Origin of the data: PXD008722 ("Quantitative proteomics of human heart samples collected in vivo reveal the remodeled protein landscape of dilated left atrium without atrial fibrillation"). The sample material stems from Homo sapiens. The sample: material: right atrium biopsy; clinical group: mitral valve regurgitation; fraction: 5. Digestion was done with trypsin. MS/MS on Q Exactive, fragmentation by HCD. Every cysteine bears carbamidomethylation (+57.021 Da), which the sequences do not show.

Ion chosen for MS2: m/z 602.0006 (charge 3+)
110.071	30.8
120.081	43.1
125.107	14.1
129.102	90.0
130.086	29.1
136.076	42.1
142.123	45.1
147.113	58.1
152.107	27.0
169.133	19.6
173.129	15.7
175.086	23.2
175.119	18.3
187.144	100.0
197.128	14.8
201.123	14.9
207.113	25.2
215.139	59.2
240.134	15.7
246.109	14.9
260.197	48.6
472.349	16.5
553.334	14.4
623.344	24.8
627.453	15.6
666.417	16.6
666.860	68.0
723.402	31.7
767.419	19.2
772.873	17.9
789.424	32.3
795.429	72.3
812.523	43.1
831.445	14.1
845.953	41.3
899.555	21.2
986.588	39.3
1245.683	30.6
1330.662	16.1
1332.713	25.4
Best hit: LTGSLSGW(+15.99)SSPKDVILK (fair)
Precursor neutral mass: 1802.980 Da
Fragment ions:
110.071	30.8 = unassigned
120.081	43.1 = unassigned
125.107	14.1 = unassigned
129.102	90.0 = y1-H2O
130.086	29.1 = y1-NH3
136.076	42.1 = unassigned
142.123	45.1 = unassigned
147.113	58.1 = y1
152.107	27.0 = unassigned
169.133	19.6 = unassigned
173.129	15.7 = internal SL-CO
175.086	23.2 = unassigned
175.119	18.3 = unassigned
187.144	100.0 = y3++
197.128	14.8 = b2-H2O
201.123	14.9 = internal SL
207.113	25.2 = unassigned
215.139	59.2 = b2
240.134	15.7 = unassigned
246.109	14.9 = internal TGS
260.197	48.6 = y2
472.349	16.5 = y4
553.334	14.4 = internal PKDVI
623.344	24.8 = y11++
627.453	15.6 = unassigned
666.417	16.6 = internal PKDVIL
666.860	68.0 = y12++
723.402	31.7 = y13++
767.419	19.2 = unassigned
772.873	17.9 = unassigned
789.424	32.3 = unassigned
795.429	72.3 = y15++
812.523	43.1 = y7
831.445	14.1 = unassigned
845.953	41.3 = y16++
899.555	21.2 = y8
986.588	39.3 = y9
1245.683	30.6 = y11
1330.662	16.1 = unassigned
1332.713	25.4 = y12